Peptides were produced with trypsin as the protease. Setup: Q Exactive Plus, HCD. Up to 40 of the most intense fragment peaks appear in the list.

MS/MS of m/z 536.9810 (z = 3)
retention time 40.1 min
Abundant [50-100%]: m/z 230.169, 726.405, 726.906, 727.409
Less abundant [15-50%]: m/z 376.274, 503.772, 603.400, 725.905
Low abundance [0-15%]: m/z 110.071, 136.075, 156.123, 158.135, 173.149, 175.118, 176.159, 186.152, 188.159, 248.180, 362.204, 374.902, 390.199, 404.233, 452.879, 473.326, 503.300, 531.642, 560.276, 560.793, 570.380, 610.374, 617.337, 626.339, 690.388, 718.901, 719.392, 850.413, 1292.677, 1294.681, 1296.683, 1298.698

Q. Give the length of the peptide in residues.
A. Residues: 8.

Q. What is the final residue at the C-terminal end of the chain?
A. Lysine, i.e. K.

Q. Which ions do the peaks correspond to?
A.
y1 +K(+229.16): 376.274
y3 +NI: 603.400
y7(2+): 610.374
b1 +(+229.16)-C(+57.02): 390.199
b5(2+): 503.772
b6(2+) +N: 560.793
b7(2+) +I: 617.337
a1: 362.204
whole tag: 230.169

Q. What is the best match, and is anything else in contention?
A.
#1 (+229.16)-C(+57.02)GSK(+229.16)DNIK(+229.16) | very high

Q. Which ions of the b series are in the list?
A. b1, b5, b6 and b7.

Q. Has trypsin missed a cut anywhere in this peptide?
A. Cleavage was missed after K4, for a total of 1.

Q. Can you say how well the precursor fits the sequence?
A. Expected m/z 536.9831; deviation -3.8 ppm.

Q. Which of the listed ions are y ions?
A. y1, y3 and y7.